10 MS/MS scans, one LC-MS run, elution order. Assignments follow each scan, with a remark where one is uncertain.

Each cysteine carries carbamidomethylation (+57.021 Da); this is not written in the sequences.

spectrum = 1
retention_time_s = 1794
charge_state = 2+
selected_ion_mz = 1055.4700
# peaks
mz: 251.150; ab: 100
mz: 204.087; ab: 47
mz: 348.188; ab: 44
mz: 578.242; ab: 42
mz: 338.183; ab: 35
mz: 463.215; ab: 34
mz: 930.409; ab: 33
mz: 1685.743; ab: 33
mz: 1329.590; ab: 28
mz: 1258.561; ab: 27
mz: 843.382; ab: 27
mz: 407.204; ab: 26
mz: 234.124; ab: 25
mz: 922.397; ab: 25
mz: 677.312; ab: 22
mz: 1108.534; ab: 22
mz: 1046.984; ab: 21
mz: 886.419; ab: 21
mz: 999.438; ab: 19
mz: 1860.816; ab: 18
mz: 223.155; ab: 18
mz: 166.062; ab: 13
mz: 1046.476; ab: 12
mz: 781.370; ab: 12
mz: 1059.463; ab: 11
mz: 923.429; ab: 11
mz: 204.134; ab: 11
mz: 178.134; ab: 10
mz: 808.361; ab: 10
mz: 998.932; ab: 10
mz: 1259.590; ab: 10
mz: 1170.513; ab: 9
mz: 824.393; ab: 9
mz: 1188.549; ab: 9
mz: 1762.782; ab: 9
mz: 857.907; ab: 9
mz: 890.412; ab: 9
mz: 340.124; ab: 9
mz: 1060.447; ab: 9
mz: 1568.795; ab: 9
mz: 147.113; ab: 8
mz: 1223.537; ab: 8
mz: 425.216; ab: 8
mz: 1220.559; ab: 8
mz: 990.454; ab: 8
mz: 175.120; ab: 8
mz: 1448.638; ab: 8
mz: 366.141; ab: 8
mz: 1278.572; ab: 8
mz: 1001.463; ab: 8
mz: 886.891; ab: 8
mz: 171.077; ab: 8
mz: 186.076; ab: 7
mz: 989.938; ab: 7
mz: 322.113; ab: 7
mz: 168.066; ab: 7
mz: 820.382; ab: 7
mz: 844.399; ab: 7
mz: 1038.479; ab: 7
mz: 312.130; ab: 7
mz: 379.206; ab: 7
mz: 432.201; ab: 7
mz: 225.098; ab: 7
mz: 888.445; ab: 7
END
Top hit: LHSSPQMAAQHNMVDDGSGK
Estimated confidence: 0.90
Molecular formula: C85H136N28O31S2
Calculated mass: 2108.9368 Da
Organism: Homo sapiens
Order not fixed by the main ion series: P5-M7, A9-Q10, G17-S18
Labelled peaks:
147.113	y1
204.134	y2
223.155	a2
225.098	internal HS
251.150	b2
312.130	internal HSS
338.183	b3
348.188	y4
407.204	b4-H2O
425.216	b4
463.215	y5
578.242	y6
677.312	y7
781.370	b7
808.361	y8
843.382	y16++
886.891	y17++
922.397	y9
930.409	y18++
989.938	y19-H2O++
998.932	y19++
999.438	y19++ iso1
1046.476	precursor-H2O++
1046.984	precursor-H2O++ iso1
1059.463	y10
1188.549	b11
1258.561	y12
1329.590	y13
1685.743	y16
1762.782	b16

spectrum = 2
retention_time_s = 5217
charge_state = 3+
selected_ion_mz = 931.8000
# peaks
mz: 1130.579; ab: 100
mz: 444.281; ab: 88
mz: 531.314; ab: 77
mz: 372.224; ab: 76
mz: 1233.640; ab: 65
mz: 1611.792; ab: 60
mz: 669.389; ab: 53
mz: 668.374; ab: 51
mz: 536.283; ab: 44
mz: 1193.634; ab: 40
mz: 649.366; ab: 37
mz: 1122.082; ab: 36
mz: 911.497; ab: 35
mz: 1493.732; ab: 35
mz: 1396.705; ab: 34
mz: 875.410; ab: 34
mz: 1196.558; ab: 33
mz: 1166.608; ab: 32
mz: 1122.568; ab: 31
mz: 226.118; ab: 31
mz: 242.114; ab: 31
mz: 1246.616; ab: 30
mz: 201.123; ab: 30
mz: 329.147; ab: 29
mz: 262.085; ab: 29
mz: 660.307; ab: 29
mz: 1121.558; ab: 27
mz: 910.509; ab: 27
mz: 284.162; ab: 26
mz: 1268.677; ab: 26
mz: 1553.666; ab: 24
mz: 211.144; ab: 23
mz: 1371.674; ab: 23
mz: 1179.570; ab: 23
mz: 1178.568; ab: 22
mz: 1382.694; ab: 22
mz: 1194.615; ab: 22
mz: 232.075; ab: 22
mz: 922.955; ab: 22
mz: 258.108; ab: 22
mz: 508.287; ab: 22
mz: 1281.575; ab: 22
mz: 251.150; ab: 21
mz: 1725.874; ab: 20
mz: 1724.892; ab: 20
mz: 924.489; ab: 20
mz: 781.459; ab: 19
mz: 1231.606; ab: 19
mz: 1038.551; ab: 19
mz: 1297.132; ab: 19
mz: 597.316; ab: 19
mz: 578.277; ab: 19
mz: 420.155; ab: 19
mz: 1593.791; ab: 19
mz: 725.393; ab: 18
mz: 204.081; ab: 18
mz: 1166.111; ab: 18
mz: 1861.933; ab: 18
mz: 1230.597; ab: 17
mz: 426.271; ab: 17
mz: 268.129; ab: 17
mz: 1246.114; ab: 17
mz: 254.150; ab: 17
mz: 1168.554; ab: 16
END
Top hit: ISTCAPSTLHITQNTEQELHSPTVK as its M+1 isotope
Estimated confidence: 0.90
Molecular formula: C118H194N34O42S
Calculated mass: 2791.3811 Da
Organism: Homo sapiens
Order not fixed by the main ion series: I1-S2, P6-L9, T12-Q13, N14-E16, P22-K25
Labelled peaks:
201.123	b2
284.162	b3-H2O
420.155	internal STCA
426.271	y4-H2O
444.281	y4
531.314	y5
536.283	internal PSTLH
649.366	internal PSTLHI
668.374	y6
781.459	y7
910.509	y8
922.955	y16-NH3++
1038.551	y9
1122.082	y20-NH3++
1130.579	y20++
1166.111	y21++
1166.608	y21++ iso1
1246.114	y22++
1246.616	y22++ iso1
1382.694	y12
1396.705	precursor++
1493.732	y13-NH3
1593.791	y14-H2O
1611.792	y14
1724.892	y15
1861.933	y16

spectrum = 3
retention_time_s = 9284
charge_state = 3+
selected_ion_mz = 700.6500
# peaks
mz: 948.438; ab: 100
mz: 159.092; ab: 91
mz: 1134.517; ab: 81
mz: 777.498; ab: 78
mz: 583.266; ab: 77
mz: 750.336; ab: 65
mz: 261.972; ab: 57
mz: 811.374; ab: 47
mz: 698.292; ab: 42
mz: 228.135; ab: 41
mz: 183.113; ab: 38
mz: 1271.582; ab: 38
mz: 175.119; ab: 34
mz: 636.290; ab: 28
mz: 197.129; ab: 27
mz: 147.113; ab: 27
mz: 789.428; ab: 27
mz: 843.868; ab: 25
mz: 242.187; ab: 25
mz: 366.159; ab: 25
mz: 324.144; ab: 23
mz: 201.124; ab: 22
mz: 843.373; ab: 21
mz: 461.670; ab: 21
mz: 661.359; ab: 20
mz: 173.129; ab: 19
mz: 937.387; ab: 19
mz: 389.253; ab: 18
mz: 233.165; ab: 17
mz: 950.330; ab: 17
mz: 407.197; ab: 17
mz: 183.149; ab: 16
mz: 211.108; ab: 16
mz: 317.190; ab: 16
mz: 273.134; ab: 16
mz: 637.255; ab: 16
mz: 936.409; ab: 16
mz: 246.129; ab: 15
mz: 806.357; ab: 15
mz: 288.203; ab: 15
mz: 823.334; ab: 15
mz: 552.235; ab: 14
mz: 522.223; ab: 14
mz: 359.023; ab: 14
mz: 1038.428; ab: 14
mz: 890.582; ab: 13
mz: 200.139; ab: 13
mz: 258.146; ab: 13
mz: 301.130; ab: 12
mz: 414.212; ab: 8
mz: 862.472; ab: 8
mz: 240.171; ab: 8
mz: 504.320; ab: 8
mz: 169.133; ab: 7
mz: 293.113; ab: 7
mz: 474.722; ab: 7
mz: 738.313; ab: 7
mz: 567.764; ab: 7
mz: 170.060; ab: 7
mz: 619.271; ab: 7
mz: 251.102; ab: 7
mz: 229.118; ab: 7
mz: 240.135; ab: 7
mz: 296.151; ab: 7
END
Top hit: LNWGEPMHWHLDMYNR as its M+1 isotope
Estimated confidence: 0.90
Molecular formula: C95H131N27O24S2
Calculated mass: 2097.9302 Da
Organism: Homo sapiens
Order not fixed by the main ion series: L1-N2, G4-E5, P6-M7, M13-N15
Labelled peaks:
159.092	immonium W
175.119	y1
200.139	a2
201.124	internal LD-CO
211.108	b2-NH3
228.135	b2
229.118	internal LD
273.134	internal NW-CO
296.151	internal HW-CO
301.130	internal NW
324.144	internal HW
366.159	internal PMH
414.212	b3
474.722	y7++
567.764	y8++
583.266	y4
636.290	y9++
698.292	y5
750.336	y11++
806.357	y12-NH3++
811.374	y6
843.373	y13++
843.868	y13++ iso1
936.409	y14++
948.438	y7
1134.517	y8
1271.582	y9

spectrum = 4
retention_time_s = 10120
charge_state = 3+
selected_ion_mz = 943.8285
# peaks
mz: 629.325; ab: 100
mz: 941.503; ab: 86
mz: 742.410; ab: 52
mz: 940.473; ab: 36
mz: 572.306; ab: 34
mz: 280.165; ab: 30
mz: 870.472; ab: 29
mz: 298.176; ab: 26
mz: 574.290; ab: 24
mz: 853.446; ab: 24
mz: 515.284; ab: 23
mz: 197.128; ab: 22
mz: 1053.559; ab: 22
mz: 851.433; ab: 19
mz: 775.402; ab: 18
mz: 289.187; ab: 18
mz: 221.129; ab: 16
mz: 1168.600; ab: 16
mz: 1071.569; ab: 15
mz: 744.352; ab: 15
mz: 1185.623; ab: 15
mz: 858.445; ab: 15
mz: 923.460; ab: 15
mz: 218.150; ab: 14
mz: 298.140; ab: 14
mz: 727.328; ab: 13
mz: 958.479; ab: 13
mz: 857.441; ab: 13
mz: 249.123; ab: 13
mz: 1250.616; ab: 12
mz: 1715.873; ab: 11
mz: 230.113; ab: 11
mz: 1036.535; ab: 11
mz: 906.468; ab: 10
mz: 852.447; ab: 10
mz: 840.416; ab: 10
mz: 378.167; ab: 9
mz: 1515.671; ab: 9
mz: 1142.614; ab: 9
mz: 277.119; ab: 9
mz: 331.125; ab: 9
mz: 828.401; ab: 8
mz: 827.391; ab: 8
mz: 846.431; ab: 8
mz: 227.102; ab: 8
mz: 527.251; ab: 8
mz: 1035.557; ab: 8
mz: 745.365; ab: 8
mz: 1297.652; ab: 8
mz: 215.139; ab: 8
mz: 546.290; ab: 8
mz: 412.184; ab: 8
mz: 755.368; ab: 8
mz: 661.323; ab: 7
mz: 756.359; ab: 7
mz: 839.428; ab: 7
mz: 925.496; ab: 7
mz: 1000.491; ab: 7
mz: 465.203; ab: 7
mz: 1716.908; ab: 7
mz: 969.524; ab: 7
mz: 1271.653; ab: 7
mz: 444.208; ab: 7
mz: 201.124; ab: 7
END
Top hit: LATQSNEITIPVTFESR(cit)AQLGGPEAAK
Estimated confidence: 0.99
Molecular formula: C123H201N33O43
Calculated mass: 2828.4556 Da
Organism: Homo sapiens
Order not fixed by the main ion series: L1-E7, P11-E15, S16-R17, P23-E24, A26-K27
Labelled peaks:
197.128	internal PV
201.124	y2-NH3
215.139	internal IT
218.150	y2
221.129	internal TF-CO
227.102	internal PE
230.113	internal TQ
249.123	internal TF
277.119	internal FE
280.165	internal PVT-H2O
289.187	y3
298.140	internal PEA
298.176	internal PVT
331.125	internal SNE
378.167	internal TFE
444.208	internal SNEI
515.284	y5
572.306	y6
574.290	internal PVTFE
629.325	y7
661.323	internal PVTFES
727.328	b7-NH3
742.410	y8
744.352	b7
839.428	b8-H2O
840.416	b8-NH3
852.447	y9-H2O
853.446	y9-NH3
857.441	b8
870.472	y9
940.473	b9-H2O
941.503	y10
958.479	b9
1053.559	b10-H2O
1071.569	b10
1185.623	y12
1297.652	y13-NH3

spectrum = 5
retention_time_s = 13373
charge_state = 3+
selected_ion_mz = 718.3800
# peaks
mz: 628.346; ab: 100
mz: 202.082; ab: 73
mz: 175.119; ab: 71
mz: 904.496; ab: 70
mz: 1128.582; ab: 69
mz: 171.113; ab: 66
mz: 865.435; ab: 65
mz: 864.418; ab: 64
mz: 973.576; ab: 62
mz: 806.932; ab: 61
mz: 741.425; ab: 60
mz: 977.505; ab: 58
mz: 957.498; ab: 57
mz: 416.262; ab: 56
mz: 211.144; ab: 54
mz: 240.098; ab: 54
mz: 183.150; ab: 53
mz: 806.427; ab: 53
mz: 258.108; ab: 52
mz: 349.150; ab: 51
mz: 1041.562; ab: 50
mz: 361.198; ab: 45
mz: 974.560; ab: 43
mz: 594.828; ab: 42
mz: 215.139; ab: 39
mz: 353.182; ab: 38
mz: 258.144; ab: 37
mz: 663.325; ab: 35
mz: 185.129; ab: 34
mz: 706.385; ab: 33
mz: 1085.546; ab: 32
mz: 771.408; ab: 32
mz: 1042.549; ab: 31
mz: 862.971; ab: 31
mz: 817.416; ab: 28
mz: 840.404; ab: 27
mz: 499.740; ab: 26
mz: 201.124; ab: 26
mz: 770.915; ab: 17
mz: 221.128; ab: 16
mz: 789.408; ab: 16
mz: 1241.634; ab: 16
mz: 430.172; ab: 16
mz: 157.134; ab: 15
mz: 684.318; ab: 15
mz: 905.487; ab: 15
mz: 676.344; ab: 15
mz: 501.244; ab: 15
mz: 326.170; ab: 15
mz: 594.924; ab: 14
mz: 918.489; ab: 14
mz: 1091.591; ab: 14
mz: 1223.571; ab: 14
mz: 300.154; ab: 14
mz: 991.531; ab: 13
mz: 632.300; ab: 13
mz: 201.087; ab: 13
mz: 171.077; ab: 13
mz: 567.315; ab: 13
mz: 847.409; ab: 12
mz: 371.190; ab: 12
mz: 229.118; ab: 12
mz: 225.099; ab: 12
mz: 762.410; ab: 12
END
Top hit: AVEQ(deam)LAEGLLSHYLPDLQR
Estimated confidence: 0.70
Other candidates: AVEQLAEGLLSHYLPDLQR as its M+1 isotope (0.30)
A deamidated peptide is hard to tell from a heavier isotope of the unmodified one.
Organism: Homo sapiens
Labelled peaks, assuming the first:
171.113	b2
175.119	y1
240.098	internal AEG-H2O
258.108	internal AEG
300.154	b3
326.170	internal LPD
371.190	internal LAEG
416.262	y3
501.244	internal LSHY
628.346	y5
706.385	y12++
741.425	y6
770.915	y13++
806.427	y14++
806.932	y14++ iso1
862.971	y15++
904.496	y7
918.489	y16-H2O++
1128.582	y9

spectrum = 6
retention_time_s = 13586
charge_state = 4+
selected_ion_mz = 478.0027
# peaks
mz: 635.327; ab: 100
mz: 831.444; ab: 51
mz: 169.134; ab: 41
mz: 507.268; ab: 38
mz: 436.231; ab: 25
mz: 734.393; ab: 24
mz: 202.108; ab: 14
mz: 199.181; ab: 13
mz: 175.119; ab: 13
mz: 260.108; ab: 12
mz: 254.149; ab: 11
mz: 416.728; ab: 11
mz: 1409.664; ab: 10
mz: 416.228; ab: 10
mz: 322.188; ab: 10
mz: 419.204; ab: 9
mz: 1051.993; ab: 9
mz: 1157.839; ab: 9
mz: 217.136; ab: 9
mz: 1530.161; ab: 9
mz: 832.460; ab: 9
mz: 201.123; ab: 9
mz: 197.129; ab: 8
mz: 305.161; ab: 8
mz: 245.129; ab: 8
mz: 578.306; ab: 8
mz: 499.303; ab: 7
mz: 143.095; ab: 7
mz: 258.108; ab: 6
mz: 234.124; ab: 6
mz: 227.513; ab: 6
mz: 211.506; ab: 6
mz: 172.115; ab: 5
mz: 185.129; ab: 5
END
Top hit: LAMQEFMILPVGAANFR as its M+1 isotope
Estimated confidence: 0.90
Molecular formula: C87H138N22O22S2
Calculated mass: 1906.9797 Da
Organism: Homo sapiens
Order not fixed by the main ion series: L1-A2, M3-L9
Labelled peaks:
169.134	internal PV-CO
175.119	y1
185.129	b2
197.129	internal PV
254.149	internal PVG
258.108	internal QE
260.108	internal MQ
305.161	y2-NH3
322.188	y2
416.228	y8++
416.728	y8++ iso1
419.204	y3-NH3
436.231	y3
507.268	y4
578.306	y5
635.327	y6
734.393	y7
831.444	y8

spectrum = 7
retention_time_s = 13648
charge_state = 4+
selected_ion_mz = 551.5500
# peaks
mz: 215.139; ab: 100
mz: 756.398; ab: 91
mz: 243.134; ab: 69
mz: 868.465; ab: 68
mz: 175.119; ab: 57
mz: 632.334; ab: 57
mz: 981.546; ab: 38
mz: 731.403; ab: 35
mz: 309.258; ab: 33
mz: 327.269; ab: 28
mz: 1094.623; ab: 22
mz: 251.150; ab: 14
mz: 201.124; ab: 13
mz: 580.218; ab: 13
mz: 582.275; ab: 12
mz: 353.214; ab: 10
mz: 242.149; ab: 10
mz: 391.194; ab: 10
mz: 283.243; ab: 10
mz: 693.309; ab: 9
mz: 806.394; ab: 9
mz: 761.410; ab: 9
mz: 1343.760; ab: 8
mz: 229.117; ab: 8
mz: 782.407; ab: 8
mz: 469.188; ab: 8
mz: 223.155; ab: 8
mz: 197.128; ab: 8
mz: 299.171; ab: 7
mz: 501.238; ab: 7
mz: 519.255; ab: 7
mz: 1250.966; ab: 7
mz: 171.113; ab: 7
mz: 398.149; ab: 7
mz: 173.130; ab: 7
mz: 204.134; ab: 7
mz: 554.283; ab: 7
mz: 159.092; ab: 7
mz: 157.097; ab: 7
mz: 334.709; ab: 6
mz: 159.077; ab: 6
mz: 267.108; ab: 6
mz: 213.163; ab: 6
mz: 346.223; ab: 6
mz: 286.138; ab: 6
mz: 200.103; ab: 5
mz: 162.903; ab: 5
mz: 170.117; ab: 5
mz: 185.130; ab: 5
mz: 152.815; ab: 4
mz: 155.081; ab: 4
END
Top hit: LEVGIQAMEHLIHVLQTDR as its M+1 isotope
Estimated confidence: 0.90
Molecular formula: C96H160N28O29S
Calculated mass: 2201.1627 Da
Organism: Homo sapiens
Order not fixed by the main ion series: L1-E2, V3-H10, T17-D18
Labelled peaks:
157.097	internal VG
171.113	internal GI
175.119	y1
200.103	internal QA
201.124	internal EV-CO
215.139	a2
223.155	internal HL-CO
229.117	internal EV
242.149	internal IQ
243.134	b2
251.150	internal HL
267.108	internal EH
286.138	internal EVG
299.171	internal GIQ
391.194	y3
398.149	internal MEH
469.188	internal AMEH
501.238	y4-H2O
519.255	y4
632.334	y5
731.403	y6
868.465	y7
981.546	y8
1094.623	y9

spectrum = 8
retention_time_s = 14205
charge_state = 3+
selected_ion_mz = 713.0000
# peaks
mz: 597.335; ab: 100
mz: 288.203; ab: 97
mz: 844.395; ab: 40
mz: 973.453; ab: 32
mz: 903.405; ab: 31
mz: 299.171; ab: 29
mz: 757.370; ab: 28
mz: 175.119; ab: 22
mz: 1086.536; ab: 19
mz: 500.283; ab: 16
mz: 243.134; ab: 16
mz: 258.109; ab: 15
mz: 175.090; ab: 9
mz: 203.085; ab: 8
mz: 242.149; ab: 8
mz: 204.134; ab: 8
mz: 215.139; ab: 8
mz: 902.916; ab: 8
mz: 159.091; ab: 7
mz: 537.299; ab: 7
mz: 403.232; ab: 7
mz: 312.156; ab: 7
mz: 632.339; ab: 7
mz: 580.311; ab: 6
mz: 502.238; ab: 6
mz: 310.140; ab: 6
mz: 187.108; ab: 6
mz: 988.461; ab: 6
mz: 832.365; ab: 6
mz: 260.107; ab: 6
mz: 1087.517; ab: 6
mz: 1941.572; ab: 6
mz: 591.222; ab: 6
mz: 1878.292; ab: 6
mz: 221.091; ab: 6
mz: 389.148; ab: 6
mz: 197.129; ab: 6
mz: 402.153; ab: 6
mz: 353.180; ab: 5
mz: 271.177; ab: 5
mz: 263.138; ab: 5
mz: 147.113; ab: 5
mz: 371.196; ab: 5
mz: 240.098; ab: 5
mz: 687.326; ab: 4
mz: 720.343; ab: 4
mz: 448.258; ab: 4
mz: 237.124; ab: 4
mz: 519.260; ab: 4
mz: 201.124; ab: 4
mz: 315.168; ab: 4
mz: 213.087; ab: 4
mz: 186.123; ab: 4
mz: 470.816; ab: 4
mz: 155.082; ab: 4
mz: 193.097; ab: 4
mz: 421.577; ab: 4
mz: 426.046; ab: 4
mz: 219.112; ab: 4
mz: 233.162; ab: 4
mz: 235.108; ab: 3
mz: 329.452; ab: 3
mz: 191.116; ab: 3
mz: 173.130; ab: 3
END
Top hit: AMMQELQAFLESCPPDLR as its M+1 isotope
Estimated confidence: 0.90
Molecular formula: C91H146N24O29S3
Calculated mass: 2134.9850 Da
Organism: Homo sapiens
Order not fixed by the main ion series: A1-M2, M3-E5, L6-Q7
Labelled peaks:
175.090	a2
175.119	y1
191.116	internal AF-CO
203.085	b2
213.087	internal PD
215.139	internal EL-CO
219.112	internal AF
240.098	internal QE-H2O
242.149	internal LQ
243.134	internal EL
258.109	internal QE
260.107	internal MQ
271.177	y2-NH3
288.203	y2
299.171	y5++
310.140	internal PPD
353.180	internal QEL-H2O
371.196	internal QEL
389.148	internal MQE
403.232	y3
500.283	y4
580.311	y5-NH3
591.222	b5
597.335	y5
757.370	y6
832.365	b7
844.395	y7
903.405	b8
973.453	y8
1086.536	y9

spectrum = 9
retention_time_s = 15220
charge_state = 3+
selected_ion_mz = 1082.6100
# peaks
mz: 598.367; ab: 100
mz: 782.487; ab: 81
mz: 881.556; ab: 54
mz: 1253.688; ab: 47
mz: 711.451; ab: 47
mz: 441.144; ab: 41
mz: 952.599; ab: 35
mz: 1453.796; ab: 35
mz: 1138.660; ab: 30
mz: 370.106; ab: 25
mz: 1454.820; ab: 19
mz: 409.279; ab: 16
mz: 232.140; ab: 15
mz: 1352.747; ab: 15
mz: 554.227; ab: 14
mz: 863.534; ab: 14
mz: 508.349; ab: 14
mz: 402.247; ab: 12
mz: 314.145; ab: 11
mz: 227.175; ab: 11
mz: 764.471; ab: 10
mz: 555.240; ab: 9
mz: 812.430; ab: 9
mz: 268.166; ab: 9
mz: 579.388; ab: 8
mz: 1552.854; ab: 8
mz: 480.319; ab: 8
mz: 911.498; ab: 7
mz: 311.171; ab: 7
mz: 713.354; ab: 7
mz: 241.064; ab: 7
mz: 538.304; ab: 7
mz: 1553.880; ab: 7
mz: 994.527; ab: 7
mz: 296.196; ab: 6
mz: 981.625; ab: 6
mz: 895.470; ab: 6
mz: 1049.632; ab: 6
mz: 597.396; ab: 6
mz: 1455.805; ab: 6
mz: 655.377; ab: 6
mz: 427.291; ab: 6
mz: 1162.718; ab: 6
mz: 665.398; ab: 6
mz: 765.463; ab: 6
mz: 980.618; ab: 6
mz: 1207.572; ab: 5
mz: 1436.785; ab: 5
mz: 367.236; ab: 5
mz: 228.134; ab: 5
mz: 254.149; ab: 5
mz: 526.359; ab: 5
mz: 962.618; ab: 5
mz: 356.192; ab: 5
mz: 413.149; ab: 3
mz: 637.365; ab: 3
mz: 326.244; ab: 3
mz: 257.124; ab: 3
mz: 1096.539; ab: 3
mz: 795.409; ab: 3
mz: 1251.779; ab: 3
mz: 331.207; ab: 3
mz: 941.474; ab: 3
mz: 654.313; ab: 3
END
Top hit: LLVTVAGQVVSLAQ(deam)GQQVTVDGEAVALPVAVGR
Estimated confidence: 0.30
Other candidates: LLVTVAGQVVSLAQGQ(deam)QVTVDGEAVALPVAVGR (0.25); LLVTVAGQVVSLAQGQQ(deam)VTVDGEAVALPVAVGR (0.25); LLVTVAGQVVSLAQGQQVTVDGEAVALPVAVGR as its M+1 isotope (0.20)
Organism: Homo sapiens
Labelled peaks, assuming the first:
227.175	b2
228.134	internal QV
232.140	y2
257.124	internal QQ
268.166	internal PVA
314.145	internal GQQ
326.244	b3
331.207	y3
356.192	internal QQV
367.236	internal PVAV
402.247	y4
409.279	b4-H2O
427.291	b4
508.349	b5-H2O
526.359	b5
579.388	b6-H2O
597.396	b6
598.367	y6
711.451	y7
764.471	b8-H2O
765.463	b8-NH3
782.487	b8
863.534	b9-H2O
881.556	b9
952.599	y10
962.618	b10-H2O
980.618	b10
981.625	b10 iso1
1049.632	b11-H2O
1138.660	y12
1162.718	b12-H2O
1251.779	b13
1253.688	y13
1352.747	y14
1436.785	y15-NH3
1453.796	y15
1552.854	y16

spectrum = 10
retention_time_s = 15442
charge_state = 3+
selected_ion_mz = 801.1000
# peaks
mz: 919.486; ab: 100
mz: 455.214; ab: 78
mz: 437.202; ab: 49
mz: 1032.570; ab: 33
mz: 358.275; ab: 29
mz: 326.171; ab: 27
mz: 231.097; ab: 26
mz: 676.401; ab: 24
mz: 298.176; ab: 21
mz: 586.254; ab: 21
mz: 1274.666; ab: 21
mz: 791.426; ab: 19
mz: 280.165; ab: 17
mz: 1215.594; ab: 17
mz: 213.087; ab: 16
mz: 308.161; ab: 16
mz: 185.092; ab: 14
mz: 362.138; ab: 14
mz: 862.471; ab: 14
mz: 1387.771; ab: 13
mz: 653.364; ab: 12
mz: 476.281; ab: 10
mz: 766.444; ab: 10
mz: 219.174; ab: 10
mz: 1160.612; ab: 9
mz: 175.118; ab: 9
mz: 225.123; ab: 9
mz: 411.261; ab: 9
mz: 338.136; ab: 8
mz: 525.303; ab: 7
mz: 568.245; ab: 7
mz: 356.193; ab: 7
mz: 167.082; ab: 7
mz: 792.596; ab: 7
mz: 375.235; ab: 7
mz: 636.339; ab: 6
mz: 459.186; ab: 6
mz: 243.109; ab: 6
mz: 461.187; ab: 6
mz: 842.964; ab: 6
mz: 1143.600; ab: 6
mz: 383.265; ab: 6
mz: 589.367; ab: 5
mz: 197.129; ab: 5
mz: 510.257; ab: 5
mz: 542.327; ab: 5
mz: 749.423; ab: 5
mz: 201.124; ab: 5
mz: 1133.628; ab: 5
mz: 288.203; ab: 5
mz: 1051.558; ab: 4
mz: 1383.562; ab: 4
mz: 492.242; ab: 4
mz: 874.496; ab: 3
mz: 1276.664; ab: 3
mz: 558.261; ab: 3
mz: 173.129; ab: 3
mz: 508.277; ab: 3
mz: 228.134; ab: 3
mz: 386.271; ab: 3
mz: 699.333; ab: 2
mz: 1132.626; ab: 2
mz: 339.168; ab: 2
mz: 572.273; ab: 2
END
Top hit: QLTEMLPSILNQLGADSLTSLR as its M+1 isotope
Estimated confidence: 0.55
Other candidates: Q(deam)LTEMLPSILNQLGADSLTSLR (0.35)
A deamidated peptide is hard to tell from a heavier isotope of the unmodified one.
Organism: Homo sapiens
Labelled peaks, assuming the first:
167.082	internal PS-H2O
173.129	internal SI-CO
175.118	y1
185.092	internal PS
201.124	internal SI
213.087	internal TE-H2O
225.123	b2-NH3
228.134	internal LN
231.097	internal TE
243.109	internal NQ
280.165	internal LPS-H2O
288.203	y2
298.176	internal LPS
326.171	b3-NH3
356.193	internal LNQ
362.138	internal TEM
375.235	y3
411.261	internal LPSI
455.214	b4-NH3
476.281	y4
508.277	y10-NH3++
525.303	internal PSILN
586.254	b5-NH3
589.367	y5
653.364	internal PSILNQ
676.401	y6
699.333	b6-NH3
791.426	y7
842.964	y16++
862.471	y8
919.486	y9
1032.570	y10
1143.600	y11-NH3
1160.612	y11
1274.666	y12
1387.771	y13

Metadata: Taxon: Homo sapiens. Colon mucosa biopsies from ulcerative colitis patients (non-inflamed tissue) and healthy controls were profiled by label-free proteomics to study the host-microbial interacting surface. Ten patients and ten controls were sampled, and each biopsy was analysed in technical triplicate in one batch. Protease for the digest: trypsin. The spectra were recorded with HCD fragmentation.